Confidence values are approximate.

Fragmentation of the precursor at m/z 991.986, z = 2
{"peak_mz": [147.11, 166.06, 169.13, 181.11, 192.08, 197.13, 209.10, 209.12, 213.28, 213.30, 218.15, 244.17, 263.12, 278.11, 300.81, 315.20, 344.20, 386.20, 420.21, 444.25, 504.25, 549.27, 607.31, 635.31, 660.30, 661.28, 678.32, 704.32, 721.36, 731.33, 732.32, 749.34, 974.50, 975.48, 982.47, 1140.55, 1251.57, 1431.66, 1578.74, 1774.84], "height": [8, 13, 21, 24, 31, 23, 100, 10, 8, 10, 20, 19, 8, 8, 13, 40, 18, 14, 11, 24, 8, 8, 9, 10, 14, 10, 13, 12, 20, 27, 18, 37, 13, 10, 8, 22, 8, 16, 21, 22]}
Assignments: y1 +K at 147.11 | y2 +A at 218.15 | y4 +SD at 420.21 | y9 at 982.47 | y11 +GT at 1140.55 | y13 +YQ at 1431.66 | y14 +F at 1578.74 | y16 +PV at 1774.84 | b2 +AH at 209.10 | b11 at 1251.57 | a2 at 181.11 | int(PVF) at 344.20 | int(PVFYQ) at 635.31
Call: AHPVFYQGTYSQALSDAK
Confidence in the match: 99%
Modified residues: none
Chemical formula: C90H131N23O28
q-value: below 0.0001
Precursor neutral mass: 1981.957 Da

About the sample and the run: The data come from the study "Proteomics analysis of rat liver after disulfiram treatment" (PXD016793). The sample was sourced from Rattus norvegicus. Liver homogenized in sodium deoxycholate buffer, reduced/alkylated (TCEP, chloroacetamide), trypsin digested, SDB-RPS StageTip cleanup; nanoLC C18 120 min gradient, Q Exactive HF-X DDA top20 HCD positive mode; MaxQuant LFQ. Experimental condition: strain: Sprague-Dawley; material: liver; treatment: none (standard diet alone); dose: 0 mg/kg body weight; medium: standard diet; time: 12 weeks. Peptides were produced with trypsin as the protease. Fragmentation mode: HCD.